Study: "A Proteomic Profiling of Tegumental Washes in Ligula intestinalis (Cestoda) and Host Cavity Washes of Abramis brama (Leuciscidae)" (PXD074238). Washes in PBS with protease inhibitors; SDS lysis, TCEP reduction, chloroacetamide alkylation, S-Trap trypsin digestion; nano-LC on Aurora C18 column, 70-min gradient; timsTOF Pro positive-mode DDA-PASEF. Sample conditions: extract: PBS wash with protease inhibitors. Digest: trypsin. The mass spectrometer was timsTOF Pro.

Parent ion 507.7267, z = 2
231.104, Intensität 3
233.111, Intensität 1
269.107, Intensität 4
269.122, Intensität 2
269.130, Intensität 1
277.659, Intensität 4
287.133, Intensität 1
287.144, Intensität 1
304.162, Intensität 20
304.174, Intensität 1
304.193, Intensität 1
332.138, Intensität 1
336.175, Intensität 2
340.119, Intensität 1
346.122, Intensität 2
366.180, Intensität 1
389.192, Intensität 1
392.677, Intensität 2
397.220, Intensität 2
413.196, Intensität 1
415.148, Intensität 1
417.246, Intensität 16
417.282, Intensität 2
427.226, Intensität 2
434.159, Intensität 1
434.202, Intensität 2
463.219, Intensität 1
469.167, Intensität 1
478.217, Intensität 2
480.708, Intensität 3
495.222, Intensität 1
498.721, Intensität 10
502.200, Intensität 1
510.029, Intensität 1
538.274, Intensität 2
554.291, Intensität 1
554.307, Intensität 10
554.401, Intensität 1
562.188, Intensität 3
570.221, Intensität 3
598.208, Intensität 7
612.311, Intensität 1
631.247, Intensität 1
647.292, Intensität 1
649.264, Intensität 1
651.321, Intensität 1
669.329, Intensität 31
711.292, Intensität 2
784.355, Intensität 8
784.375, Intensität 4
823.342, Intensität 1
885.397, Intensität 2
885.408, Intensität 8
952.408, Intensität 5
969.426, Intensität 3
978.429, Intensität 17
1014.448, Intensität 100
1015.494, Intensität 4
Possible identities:
  [Formyl]-TTDDHIER | 85%
  something unlisted | 15%
Monoisotopic mass: 1013.4414 Da | Error: -2.5 ppm | Matched intensity: 71% | Cleavages seen: 6 of 7 | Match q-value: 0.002
Assigned peaks:
1014.45  parent
669.33  y5
304.16  y2
417.25  y3
554.31  y4
498.72  parent-H2O++
885.41  y7
784.36  y6
598.21  b5
277.66  y4++
392.68  y6++
434.20  y7-H2O++
346.12  b3
711.29  b6
469.17  internal-TDDH
495.22  internal-DHIE
287.13  y2-NH3
651.32  y5-H2O